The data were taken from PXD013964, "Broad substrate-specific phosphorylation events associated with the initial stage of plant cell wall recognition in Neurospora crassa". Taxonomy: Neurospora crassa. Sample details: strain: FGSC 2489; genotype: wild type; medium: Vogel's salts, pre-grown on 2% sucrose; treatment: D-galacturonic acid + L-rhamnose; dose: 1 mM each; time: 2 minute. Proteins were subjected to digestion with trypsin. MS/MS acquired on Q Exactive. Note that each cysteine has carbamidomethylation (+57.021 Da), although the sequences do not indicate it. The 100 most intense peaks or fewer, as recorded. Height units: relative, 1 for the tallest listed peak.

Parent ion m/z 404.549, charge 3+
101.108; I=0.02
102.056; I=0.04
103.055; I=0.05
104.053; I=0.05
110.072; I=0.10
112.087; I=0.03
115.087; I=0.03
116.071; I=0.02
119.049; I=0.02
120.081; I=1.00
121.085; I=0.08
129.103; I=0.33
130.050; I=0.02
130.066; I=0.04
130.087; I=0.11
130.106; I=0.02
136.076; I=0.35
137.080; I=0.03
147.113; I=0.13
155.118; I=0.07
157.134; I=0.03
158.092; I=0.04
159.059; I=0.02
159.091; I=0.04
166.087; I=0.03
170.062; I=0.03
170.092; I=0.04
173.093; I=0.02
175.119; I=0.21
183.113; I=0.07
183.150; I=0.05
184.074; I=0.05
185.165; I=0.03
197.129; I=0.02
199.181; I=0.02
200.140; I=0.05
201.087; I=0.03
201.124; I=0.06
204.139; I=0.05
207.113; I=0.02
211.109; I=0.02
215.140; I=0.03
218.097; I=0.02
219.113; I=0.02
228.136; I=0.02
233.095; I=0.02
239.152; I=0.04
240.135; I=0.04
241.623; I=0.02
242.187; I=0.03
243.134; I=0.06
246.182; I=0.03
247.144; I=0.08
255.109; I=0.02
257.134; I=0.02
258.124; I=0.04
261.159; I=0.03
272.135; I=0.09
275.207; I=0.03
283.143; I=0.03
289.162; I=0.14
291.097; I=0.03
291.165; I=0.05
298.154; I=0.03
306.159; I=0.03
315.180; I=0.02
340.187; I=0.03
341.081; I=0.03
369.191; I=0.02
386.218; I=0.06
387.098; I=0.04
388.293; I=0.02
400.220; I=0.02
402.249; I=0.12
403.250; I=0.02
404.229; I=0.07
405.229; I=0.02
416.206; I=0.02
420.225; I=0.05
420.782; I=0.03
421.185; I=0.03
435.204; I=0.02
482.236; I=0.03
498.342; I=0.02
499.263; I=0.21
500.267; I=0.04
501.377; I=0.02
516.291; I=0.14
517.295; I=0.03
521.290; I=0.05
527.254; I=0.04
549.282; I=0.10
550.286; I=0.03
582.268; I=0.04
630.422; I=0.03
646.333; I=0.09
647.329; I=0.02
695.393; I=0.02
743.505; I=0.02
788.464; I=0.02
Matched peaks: y1 = 175.119, y2 = 289.162, y3 = 402.249, y4 = 516.291, b2 = 315.180, b2(2+) = 158.092, b3 = 386.218, b4 = 549.282, y2-NH3 = 272.135, y4-NH3 = 499.263, y5-NH3 = 646.333, b2-NH3 = 298.154, b3-NH3 = 369.191, a1 = 101.108, a4 = 521.290, NL-CO internal = 200.140, NL internal = 228.136, WA internal = 258.124, WAY internal = 421.185, imm. R-NH3 = 112.087, imm. F = 120.081, imm. Y = 136.076, imm. W = 159.091, imm. F M+1 = 121.085, imm. Y M+1 = 137.080, y3 M+1 = 403.250, y4-NH3 M+1 = 500.267, y4 M+1 = 517.295, b4 M+1 = 550.286
Candidate: KWAYFNLNR, 99%
Modified residues: none
Matched intensity: 52%
Bond coverage: 7 of 8
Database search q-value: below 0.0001
Protein: Nonsense-mediated mRNA decay protein (NCU01939, Q7SDN4)
Position in protein: 262-270
Organism: Neurospora crassa